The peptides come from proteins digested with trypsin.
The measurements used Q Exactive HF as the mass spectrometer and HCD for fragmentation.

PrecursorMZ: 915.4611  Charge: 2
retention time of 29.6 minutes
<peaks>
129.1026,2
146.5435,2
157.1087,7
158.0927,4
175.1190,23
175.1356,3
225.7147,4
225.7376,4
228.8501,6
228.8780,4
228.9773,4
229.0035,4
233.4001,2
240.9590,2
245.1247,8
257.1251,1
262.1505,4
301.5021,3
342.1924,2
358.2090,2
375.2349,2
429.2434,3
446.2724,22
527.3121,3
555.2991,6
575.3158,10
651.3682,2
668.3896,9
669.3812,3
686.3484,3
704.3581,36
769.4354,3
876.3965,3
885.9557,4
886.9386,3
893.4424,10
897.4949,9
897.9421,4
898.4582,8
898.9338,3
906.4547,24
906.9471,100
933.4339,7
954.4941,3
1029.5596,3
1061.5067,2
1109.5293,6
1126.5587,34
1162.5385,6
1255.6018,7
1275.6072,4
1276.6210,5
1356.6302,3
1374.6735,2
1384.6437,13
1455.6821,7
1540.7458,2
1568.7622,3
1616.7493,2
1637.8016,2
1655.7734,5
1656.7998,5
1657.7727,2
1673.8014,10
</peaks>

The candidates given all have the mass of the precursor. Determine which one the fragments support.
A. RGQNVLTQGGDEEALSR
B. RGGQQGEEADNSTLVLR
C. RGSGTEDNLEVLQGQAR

Choose A, RGQNVLTQGGDEEALSR.

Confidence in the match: 99%
Annotated peaks: 906.9471: precursor-NH3++ | 704.3581: y6+ | 1126.5587: b11+ | 906.4547: precursor-H2O++ | 175.1190: y1+ | 446.2724: y4+ | 1384.6437: b13+ | 575.3158: y5+ | 1673.8014: y16+ | 897.4949: b8+ | 668.3896: b6+ | 245.1247: y2-NH3+ | 1255.6018: b12+ | 157.1087: y1-H2O+ | 933.4339: y9+ | 1455.6821: b14+ | 1109.5293: b11-NH3+ | 555.2991: b5+ | 1162.5385: y11+ | 1655.7734: b16+ | 1656.7998: y16-NH3+ | 1276.6210: y12+ isotope | 262.1505: y2+ | 1275.6072: y12+ | 158.0927: y1-NH3+ | 769.4354: b7+ | 1568.7622: b15+ | 686.3484: y6-H2O+ | 954.4941: b9+ | 429.2434: y4-NH3+ | 876.3965: y8+ | 358.2090: y3-NH3+ | 375.2349: y3+ | 1061.5067: y10+ | 651.3682: b6-NH3+ | 1637.8016: b16-H2O+ | 1374.6735: y13+ | 342.1924: b3+